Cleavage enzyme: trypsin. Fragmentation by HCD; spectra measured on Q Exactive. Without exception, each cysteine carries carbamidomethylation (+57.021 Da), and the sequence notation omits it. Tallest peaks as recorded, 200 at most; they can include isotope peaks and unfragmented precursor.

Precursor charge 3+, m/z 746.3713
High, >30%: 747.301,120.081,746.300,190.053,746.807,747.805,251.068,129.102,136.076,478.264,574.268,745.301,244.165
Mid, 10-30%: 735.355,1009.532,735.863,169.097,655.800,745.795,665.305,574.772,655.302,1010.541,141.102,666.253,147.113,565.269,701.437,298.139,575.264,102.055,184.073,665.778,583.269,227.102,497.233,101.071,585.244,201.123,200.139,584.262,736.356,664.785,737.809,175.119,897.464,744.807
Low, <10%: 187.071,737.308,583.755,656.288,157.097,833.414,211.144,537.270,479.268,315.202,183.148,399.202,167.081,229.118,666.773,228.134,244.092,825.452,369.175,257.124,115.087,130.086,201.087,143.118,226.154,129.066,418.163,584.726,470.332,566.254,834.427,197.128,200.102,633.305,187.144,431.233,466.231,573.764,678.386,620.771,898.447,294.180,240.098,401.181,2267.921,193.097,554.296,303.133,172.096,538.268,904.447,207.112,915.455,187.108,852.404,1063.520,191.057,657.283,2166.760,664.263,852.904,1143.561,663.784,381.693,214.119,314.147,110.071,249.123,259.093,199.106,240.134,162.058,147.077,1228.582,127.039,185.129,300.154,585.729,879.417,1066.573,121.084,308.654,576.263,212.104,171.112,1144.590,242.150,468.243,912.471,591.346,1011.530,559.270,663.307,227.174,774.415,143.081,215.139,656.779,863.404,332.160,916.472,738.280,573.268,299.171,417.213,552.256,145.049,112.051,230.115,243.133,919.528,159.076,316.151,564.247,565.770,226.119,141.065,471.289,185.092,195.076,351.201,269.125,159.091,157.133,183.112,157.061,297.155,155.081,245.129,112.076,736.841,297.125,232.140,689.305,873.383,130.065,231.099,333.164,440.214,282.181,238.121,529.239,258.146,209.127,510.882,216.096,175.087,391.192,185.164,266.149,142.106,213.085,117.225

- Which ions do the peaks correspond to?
  147.11  y1 +K
294.18  y2 +F
478.26  y4 +PS
591.35  y5 +L
678.39  y6 +S
825.45  y7 +F
912.47  y8 +S
1009.53  y9 +P
169.10  b2 +PA
266.15  b3 +P
466.23  b5 +EA
537.27  b6 +A
833.41  b9 +QPA
1228.58  b12 +FTM[Oxidation]
129.10  y1-H2O
130.09  y1-NH3
1063.52  b11-H2O
141.10  a2
297.16  internal AQP
298.14  internal APE
332.16  internal PSF
369.18  internal APEA
417.21  internal PAFT
497.23  internal PEAAQ
564.25  internal PAFTM[Oxidation]
101.07  immonium Q
102.06  immonium E
120.08  immonium F
121.08  immonium F 13C
142.11  a2 13C
479.27  y4 13C
1010.54  y9 13C

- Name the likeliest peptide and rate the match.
  PAPEAAQPAFTM[Oxidation]PSFSLPSFK
Estimated confidence: secure, 98%